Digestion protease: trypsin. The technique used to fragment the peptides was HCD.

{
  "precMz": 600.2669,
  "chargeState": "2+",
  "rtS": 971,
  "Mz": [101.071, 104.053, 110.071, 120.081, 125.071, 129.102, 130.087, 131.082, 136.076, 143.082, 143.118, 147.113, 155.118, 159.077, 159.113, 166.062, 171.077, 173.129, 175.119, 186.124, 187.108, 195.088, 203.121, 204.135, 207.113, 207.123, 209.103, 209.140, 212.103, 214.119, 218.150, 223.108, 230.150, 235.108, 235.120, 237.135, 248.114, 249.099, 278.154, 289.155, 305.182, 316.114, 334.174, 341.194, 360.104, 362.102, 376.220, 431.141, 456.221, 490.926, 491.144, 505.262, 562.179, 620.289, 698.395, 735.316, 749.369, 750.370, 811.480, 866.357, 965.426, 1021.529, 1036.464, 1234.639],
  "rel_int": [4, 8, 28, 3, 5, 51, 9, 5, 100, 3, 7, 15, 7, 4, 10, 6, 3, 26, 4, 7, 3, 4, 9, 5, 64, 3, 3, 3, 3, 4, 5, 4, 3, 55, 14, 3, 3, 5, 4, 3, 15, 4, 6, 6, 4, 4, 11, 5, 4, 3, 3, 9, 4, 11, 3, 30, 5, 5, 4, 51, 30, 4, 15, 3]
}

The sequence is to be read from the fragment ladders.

Precursor (2+) at m/z 600.2669: neutral mass 1198.519 Da.

y ladder, starting at 19.018 for water plus a proton, read from the C-terminus:
y1 147.113: +128.095 = K
y2 218.150: +71.037 = A
y3 305.182: +87.032 = S
y4 376.220: +71.038 = A
y5 505.262: +129.042 = E
y6 620.289: +115.027 = D
y7 735.316: +115.027 = D
y8 866.357: +131.041 = M
y9 965.426: +99.069 = V
y10 1036.464: +71.038 = A
Step from the last y ion to MH+: 163.06 = Y

b-ion ladder, read starting at the N-terminus, from a single proton (1.007):
b2 235.108: +234.101 = a gap that fits A + Y, or F + S, or H + P (order open)
b3 334.174: +99.066 = V

Match = YAVMDDEASAK, mass (calc.) = 1198.518 Da.

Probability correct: 99%
Ion assignments:
m/z 104.053: immonium M
m/z 129.102: y1-H2O+
m/z 130.087: y1-NH3+
m/z 131.082: internal-AS-CO
m/z 136.076: immonium Y
m/z 147.113: y1+
m/z 159.077: internal-AS
m/z 207.113: a2+
m/z 218.150: y2+
m/z 235.108: b2+
m/z 305.182: y3+
m/z 316.114: internal-DEA
m/z 334.174: b3+
m/z 360.104: internal-DDE
m/z 362.102: internal-MDD
m/z 376.220: y4+
m/z 431.141: internal-DDEA
m/z 491.144: internal-MDDE
m/z 505.262: y5+
m/z 620.289: y6+
m/z 735.316: y7+
m/z 866.357: y8+
m/z 965.426: y9+
m/z 1036.464: y10+